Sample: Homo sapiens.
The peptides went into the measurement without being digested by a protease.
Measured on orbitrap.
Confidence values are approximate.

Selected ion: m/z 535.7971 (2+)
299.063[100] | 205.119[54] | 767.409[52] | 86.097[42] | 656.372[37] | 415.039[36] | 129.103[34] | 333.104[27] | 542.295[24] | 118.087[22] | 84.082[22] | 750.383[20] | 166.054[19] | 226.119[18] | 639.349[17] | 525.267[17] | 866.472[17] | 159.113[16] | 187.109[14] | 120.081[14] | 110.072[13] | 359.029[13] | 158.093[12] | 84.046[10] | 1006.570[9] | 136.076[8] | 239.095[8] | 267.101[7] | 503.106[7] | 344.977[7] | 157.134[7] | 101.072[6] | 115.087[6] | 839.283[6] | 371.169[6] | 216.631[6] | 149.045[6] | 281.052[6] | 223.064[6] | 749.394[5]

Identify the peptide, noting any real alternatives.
{"KLADNPQVSV": "very high, 99%"}

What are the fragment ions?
{"84.046": "Q-NH3 immonium", "84.082": "K-NH3 immonium", "86.097": "L/I immonium", "101.072": "Q immonium", "118.087": "y1", "187.109": "y2-H2O", "205.119": "y2", "525.267": "b5-NH3", "542.295": "b5", "639.349": "b6", "749.394": "b7-H2O", "750.383": "b7-NH3", "767.409": "b7", "866.472": "b8"}

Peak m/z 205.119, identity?
The signal at m/z 205.119 corresponds to y2, namely the last 2 residues (SV), charge 1+.

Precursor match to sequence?
+2.7 ppm, based on a calculated m/z of 535.7957.

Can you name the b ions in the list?
b5, b6, b7 and b8.